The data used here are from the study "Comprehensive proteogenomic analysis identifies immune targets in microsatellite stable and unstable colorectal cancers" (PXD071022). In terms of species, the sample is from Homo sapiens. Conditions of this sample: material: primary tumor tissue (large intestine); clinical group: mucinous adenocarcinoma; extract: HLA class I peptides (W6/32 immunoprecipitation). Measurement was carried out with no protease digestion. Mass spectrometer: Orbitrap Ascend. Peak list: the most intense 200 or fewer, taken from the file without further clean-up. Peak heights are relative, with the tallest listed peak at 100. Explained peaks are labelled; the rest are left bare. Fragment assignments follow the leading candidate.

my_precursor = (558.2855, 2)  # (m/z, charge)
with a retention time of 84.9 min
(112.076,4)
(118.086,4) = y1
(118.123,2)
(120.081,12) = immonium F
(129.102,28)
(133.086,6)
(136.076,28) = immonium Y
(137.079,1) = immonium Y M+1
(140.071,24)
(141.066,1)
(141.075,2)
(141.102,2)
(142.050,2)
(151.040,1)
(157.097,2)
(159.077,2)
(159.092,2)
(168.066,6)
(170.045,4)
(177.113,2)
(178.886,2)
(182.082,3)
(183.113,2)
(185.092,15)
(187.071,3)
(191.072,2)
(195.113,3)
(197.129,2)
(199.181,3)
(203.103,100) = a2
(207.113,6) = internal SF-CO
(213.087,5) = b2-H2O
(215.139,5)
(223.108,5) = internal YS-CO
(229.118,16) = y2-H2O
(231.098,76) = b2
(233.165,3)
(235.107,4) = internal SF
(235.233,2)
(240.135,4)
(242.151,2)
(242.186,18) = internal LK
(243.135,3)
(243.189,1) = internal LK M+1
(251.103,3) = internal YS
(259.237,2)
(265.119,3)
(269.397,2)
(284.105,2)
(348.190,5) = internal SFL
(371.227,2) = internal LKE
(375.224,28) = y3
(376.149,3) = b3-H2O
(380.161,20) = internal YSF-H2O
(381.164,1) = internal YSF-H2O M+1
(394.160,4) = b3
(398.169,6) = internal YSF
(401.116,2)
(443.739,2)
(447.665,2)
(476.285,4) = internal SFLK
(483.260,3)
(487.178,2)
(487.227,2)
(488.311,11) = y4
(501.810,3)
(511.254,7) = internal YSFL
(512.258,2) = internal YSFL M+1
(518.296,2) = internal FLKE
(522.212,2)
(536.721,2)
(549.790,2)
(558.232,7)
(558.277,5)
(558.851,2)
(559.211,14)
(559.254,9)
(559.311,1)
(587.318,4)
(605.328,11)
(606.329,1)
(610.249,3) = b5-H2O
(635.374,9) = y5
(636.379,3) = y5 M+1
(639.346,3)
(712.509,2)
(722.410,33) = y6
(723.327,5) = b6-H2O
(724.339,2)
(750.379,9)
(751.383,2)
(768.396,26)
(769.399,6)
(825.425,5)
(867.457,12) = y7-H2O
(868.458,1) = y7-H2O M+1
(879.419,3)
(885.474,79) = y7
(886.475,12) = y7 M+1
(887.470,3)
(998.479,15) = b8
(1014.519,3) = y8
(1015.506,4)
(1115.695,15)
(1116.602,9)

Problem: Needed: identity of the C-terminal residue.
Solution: Residue: valine (V).

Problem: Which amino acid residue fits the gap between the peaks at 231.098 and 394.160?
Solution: The gap amounts to 163.062; the matching residue is tyrosine (Y) at residue mass 163.063.

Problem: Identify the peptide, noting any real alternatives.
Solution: TEYSFLKEV
How sure: 99%

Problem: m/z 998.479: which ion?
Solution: m/z 998.479: b8, the first 8 residues (TEYSFLKE), charge 1+.

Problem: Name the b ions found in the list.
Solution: b2, b3 and b8.

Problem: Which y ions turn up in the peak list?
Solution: y1, y3, y4, y5, y6, y7 and y8.

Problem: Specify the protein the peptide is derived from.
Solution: E3 ubiquitin-protein ligase RNF213 (RNF213, Q63HN8), residues 3354 to 3362.